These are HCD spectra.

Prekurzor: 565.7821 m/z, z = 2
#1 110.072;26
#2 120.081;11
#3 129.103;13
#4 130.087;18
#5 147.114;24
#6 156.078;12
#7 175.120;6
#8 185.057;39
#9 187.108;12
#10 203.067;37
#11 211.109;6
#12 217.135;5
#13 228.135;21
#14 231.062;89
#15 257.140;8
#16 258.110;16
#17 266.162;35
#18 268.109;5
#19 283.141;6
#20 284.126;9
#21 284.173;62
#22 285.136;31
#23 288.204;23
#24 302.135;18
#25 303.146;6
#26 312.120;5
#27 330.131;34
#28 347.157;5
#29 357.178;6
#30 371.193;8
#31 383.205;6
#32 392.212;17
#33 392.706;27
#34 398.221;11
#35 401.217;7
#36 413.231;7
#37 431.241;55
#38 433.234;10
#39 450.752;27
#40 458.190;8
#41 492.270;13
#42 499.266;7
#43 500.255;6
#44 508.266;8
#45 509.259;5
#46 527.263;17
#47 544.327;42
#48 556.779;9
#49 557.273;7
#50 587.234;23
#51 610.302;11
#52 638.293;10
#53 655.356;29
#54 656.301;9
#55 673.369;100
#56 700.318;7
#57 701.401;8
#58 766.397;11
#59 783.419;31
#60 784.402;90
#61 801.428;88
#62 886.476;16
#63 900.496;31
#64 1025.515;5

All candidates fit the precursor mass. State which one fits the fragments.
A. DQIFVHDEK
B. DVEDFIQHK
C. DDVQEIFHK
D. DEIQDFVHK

(C)
Matched b and y ions per candidate: 3 for A, 3 for B, 15 for C and 4 for D.

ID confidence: confident
Peak identities: 147.114 (y1 +K), 284.173 (y2 +H), 431.241 (y3 +F), 544.327 (y4 +I), 673.369 (y5 +E), 801.428 (y6 +Q), 401.217 (y6^2+), 900.496 (y7 +V), 450.752 (y7^2+), 508.266 (y8^2+ +D), 231.062 (b2 +DD), 330.131 (b3 +V), 458.190 (b4 +Q), 587.234 (b5 +E), 700.318 (b6 +I), 129.103 (y1-H2O), 130.087 (y1-NH3), 266.162 (y2-H2O), 413.231 (y3-H2O), 655.356 (y5-H2O), 783.419 (y6-H2O), 784.402 (y6-NH3), 392.212 (y6-H2O^2+), 392.706 (y6-NH3^2+), 499.266 (y8-H2O^2+), 312.120 (b3-H2O), 203.067 (a2), 302.135 (a3), 556.779 (precursor-H2O^2+), 228.135 (int(VQ)), 257.140 (int(FH-CO)), 258.110 (int(QE)), 285.136 (int(FH)), 357.178 (int(VQE)), 371.193 (int(QEI)), 398.221 (int(IFH)), 527.263 (int(EIFH)), 110.072 (immonium H), 120.081 (immonium F)